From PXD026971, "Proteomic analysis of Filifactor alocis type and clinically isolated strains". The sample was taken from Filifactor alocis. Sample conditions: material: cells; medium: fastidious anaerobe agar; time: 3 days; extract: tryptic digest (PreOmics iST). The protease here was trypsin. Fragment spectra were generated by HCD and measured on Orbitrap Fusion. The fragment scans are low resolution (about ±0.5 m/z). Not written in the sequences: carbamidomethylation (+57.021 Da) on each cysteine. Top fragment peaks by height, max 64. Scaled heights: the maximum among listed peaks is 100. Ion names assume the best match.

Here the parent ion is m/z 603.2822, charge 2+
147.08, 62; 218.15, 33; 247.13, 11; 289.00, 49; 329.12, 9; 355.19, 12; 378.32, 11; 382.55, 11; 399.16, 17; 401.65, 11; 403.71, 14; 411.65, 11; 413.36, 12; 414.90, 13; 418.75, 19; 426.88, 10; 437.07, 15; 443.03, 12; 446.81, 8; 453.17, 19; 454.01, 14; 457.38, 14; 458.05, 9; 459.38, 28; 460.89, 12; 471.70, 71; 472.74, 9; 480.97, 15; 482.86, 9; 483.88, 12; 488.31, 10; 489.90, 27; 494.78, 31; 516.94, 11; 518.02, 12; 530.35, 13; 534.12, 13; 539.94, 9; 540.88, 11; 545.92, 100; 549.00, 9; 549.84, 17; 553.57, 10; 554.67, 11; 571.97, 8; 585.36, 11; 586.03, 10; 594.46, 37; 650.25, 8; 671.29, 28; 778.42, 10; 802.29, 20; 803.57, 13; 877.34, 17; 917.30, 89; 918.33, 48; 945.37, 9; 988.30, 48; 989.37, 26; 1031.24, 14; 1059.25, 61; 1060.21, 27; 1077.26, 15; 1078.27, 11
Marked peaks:
  147.08 y1 +K
  218.15 y2 +A
  289.00 y3 +A
  778.42 y7
  877.34 y8 +V
  545.92 y10^2+ +GR
  329.12 b3 +DGR
  671.29 b6 +VEN
  802.29 b7 +M
  917.30 b8 +D
  988.30 b9 +A
  494.78 b9^2+
  1059.25 b10 +A
  594.46 precursor-H2O^2+
  918.33 b8 13C
  989.37 b9 13C
  1060.21 b10 13C
Peptide: DGRVENMDAAK - almost certain
Molecular formula: C47H80N16O19S; Theoretical neutral mass: 1204.5506 Da; Precursor mass error: -0.7 ppm; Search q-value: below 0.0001; Protein match: Type IV pilus assembly protein PilM (HMPREF0389_00416, D6GS60); Residues: 84-94; Organism: Filifactor alocis; Measured neutral mass: 1204.550 Da; Order taken from the database: G2-R3, E5-N6